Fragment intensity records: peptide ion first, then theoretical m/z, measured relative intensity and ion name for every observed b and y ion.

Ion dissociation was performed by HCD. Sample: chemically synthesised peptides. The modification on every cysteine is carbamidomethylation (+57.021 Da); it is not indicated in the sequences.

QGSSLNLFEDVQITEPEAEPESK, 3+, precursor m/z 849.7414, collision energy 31
m_z = 147.113, ab = 14, ann = y1
m_z = 186.087, ab = 9, ann = b2
m_z = 234.145, ab = 15, ann = y2
m_z = 273.119, ab = 8, ann = b3
m_z = 295.145, ab = 12, ann = y5^2
m_z = 360.151, ab = 5, ann = b4
m_z = 363.187, ab = 7, ann = y3
m_z = 395.185, ab = 2, ann = y7^2
m_z = 443.711, ab = 40, ann = y8^2
m_z = 460.240, ab = 100, ann = y4
m_z = 587.278, ab = 10, ann = b6
m_z = 589.283, ab = 20, ann = y5
m_z = 660.320, ab = 25, ann = y6
m_z = 700.362, ab = 16, ann = b7
m_z = 789.362, ab = 3, ann = y7
m_z = 850.897, ab = 4, ann = y15^2
m_z = 886.415, ab = 100, ann = y8
m_z = 976.473, ab = 3, ann = b9
m_z = 1015.458, ab = 20, ann = y9
m_z = 1091.500, ab = 14, ann = b10
m_z = 1094.536, ab = 6, ann = y19^2
m_z = 1116.505, ab = 46, ann = y10
m_z = 1190.569, ab = 10, ann = b11
m_z = 1229.590, ab = 26, ann = y11
m_z = 1318.627, ab = 12, ann = b12
m_z = 1431.711, ab = 2, ann = b13

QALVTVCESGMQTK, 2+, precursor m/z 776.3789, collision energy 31
m_z = 147.113, ab = 70, ann = y1
m_z = 200.103, ab = 55, ann = b2
m_z = 248.160, ab = 27, ann = y2
m_z = 313.187, ab = 100, ann = b3
m_z = 376.219, ab = 23, ann = y3
m_z = 412.255, ab = 27, ann = b4
m_z = 470.697, ab = 2, ann = y8^2
m_z = 507.260, ab = 1, ann = y4
m_z = 513.303, ab = 4, ann = b5
m_z = 564.281, ab = 26, ann = y5
m_z = 612.372, ab = 2, ann = b6
m_z = 651.313, ab = 22, ann = y6
m_z = 772.402, ab = 2, ann = b7
m_z = 780.356, ab = 14, ann = y7
m_z = 901.445, ab = 8, ann = b8
m_z = 940.386, ab = 49, ann = y8
m_z = 988.477, ab = 1, ann = b9
m_z = 1039.455, ab = 17, ann = y9
m_z = 1140.502, ab = 92, ann = y10
m_z = 1239.571, ab = 27, ann = y11
m_z = 1352.655, ab = 16, ann = y12

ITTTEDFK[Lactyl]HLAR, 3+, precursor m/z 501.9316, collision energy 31
m_z = 175.119, ab = 100, ann = y1
m_z = 215.139, ab = 66, ann = b2
m_z = 246.156, ab = 53, ann = y2
m_z = 248.653, ab = 1, ann = y4^2
m_z = 348.711, ab = 7, ann = y5^2
m_z = 359.240, ab = 32, ann = y3
m_z = 422.245, ab = 15, ann = y6^2
m_z = 479.759, ab = 19, ann = y7^2
m_z = 496.299, ab = 79, ann = y4
m_z = 544.280, ab = 31, ann = y8^2
m_z = 546.277, ab = 10, ann = b5
m_z = 573.277, ab = 1, ann = b9^2
m_z = 594.804, ab = 67, ann = y9^2
m_z = 645.328, ab = 80, ann = y10^2
m_z = 665.338, ab = 10, ann = b11^2
m_z = 695.852, ab = 26, ann = y11^2
m_z = 696.415, ab = 47, ann = y5
m_z = 843.484, ab = 16, ann = y6
m_z = 958.510, ab = 39, ann = y7
m_z = 1087.553, ab = 41, ann = y8
m_z = 1145.547, ab = 1, ann = b9
m_z = 1188.601, ab = 6, ann = y9

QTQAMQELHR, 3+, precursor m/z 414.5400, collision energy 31
m_z = 156.593, ab = 7, ann = y2^2
m_z = 175.119, ab = 78, ann = y1
m_z = 230.114, ab = 26, ann = b2
m_z = 277.656, ab = 4, ann = y4^2
m_z = 312.178, ab = 100, ann = y2
m_z = 341.685, ab = 12, ann = y5^2
m_z = 358.172, ab = 4, ann = b3
m_z = 407.205, ab = 23, ann = y6^2
m_z = 425.262, ab = 47, ann = y3
m_z = 429.209, ab = 11, ann = b4
m_z = 442.724, ab = 29, ann = y7^2
m_z = 534.251, ab = 2, ann = b9^2
m_z = 554.305, ab = 65, ann = y4
m_z = 557.277, ab = 8, ann = y9^2
m_z = 682.363, ab = 57, ann = y5
m_z = 813.404, ab = 16, ann = y6
m_z = 884.441, ab = 6, ann = y7
m_z = 1012.499, ab = 2, ann = y8

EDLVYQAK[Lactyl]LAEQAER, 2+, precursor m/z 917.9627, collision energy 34
m_z = 175.119, ab = 27, ann = y1
m_z = 245.077, ab = 73, ann = b2
m_z = 304.162, ab = 7, ann = y2
m_z = 358.161, ab = 71, ann = b3
m_z = 375.199, ab = 11, ann = y3
m_z = 457.229, ab = 18, ann = b4
m_z = 503.257, ab = 24, ann = y4
m_z = 620.293, ab = 2, ann = b5
m_z = 632.300, ab = 23, ann = y5
m_z = 703.337, ab = 52, ann = y6
m_z = 739.386, ab = 3, ann = y12^2
m_z = 748.351, ab = 2, ann = b6
m_z = 816.421, ab = 48, ann = y7
m_z = 819.388, ab = 5, ann = b7
m_z = 1016.537, ab = 56, ann = y8
m_z = 1087.574, ab = 86, ann = y9
m_z = 1215.633, ab = 69, ann = y10
m_z = 1378.696, ab = 100, ann = y11
m_z = 1477.765, ab = 12, ann = y12

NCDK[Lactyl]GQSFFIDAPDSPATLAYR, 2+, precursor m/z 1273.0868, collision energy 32
m_z = 175.119, ab = 8, ann = y1
m_z = 338.182, ab = 15, ann = y2
m_z = 409.219, ab = 27, ann = y3
m_z = 522.303, ab = 9, ann = y4
m_z = 590.224, ab = 1, ann = b4
m_z = 623.351, ab = 9, ann = y5
m_z = 647.245, ab = 33, ann = b5
m_z = 692.796, ab = 9, ann = b11^2
m_z = 776.840, ab = 4, ann = b13^2
m_z = 791.441, ab = 19, ann = y7
m_z = 862.336, ab = 3, ann = b7
m_z = 877.870, ab = 2, ann = b15^2
m_z = 878.473, ab = 23, ann = y8
m_z = 885.938, ab = 2, ann = y16^2
m_z = 978.479, ab = 3, ann = y18^2
m_z = 993.500, ab = 3, ann = y9
m_z = 1090.553, ab = 100, ann = y10
m_z = 1161.590, ab = 48, ann = y11
m_z = 1276.617, ab = 58, ann = y12
m_z = 1389.701, ab = 17, ann = y13
m_z = 1536.769, ab = 30, ann = y14
m_z = 1683.838, ab = 12, ann = y15
m_z = 1770.870, ab = 13, ann = y16
m_z = 1898.928, ab = 3, ann = y17
m_z = 1955.950, ab = 3, ann = y18